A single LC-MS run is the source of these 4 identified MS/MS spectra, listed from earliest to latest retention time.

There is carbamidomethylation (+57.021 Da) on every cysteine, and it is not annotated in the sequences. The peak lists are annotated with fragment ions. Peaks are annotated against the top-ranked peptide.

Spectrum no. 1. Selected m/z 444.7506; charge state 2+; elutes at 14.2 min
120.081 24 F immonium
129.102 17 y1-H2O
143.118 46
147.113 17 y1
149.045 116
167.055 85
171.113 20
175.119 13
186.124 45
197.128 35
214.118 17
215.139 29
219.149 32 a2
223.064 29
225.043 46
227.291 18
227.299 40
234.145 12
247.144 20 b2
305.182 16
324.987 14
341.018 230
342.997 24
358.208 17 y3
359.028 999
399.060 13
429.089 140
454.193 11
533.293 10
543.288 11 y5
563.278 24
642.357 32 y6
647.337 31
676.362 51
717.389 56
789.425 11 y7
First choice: VFVANPNK
Confidence: highly likely, 90%

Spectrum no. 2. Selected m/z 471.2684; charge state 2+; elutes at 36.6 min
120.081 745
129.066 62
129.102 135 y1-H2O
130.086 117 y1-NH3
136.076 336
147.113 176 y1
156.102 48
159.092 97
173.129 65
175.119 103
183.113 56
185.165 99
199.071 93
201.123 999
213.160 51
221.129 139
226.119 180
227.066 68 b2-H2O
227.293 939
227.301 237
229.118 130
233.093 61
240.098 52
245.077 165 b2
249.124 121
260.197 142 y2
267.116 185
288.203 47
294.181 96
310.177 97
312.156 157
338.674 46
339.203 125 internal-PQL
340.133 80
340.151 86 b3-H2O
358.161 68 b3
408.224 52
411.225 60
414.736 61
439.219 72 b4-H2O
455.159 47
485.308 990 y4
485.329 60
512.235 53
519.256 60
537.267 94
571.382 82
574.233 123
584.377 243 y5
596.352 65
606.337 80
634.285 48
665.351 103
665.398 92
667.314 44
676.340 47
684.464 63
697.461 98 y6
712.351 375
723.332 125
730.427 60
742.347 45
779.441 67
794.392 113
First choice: EDIVPQLK
Confidence: almost certain, 99%

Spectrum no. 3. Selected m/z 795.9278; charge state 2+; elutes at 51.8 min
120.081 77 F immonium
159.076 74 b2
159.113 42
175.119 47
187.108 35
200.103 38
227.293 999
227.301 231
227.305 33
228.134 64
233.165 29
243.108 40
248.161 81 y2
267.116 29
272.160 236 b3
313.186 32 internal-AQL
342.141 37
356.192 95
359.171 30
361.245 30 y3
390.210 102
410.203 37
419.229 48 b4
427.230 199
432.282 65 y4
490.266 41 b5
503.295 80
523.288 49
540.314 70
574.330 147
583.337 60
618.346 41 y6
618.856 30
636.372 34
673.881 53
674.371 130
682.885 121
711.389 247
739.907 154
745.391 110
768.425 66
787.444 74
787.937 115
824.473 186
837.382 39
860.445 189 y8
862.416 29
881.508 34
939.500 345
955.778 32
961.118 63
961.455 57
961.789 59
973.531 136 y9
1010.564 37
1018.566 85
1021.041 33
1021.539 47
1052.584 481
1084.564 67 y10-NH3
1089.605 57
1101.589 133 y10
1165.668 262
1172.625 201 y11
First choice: SALFAQLNQGEAITK
Confidence: almost certain, 99%
Probable second peptide in the scan: LNQALLDLHALGSAR (2+, m/z 796.45): 175.119: y1, 228.134: b2, 356.192: b3, 390.210: y4, 427.230: b4, 503.295: y5, 540.314: b5, 574.330: y6, 711.389: y7, 768.425: b7, 824.473: y8, 881.508: b8, 939.500: y9, 1018.566: b9, 1052.584: y10, 1089.605: b10, 1165.668: y11

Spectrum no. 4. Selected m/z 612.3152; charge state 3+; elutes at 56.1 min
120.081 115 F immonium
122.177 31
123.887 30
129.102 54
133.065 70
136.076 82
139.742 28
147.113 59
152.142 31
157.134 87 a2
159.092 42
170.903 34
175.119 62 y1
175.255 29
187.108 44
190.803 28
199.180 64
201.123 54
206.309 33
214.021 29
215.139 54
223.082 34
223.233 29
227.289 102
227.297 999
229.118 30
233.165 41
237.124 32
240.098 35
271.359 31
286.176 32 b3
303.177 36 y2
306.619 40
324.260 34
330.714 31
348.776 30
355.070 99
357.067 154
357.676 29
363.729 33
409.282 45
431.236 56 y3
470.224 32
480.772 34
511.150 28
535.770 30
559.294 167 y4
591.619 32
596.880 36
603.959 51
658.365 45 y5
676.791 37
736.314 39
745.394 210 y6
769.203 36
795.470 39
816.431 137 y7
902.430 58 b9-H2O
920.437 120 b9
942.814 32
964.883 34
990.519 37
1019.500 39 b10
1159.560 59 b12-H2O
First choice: IATSLDGFDVASVQQQR
Confidence: almost certain, 98%

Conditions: Species sampled: Homo sapiens. Enzyme used for proteolysis: trypsin. Which instrument and fragmentation? Orbitrap Exploris 480 and HCD.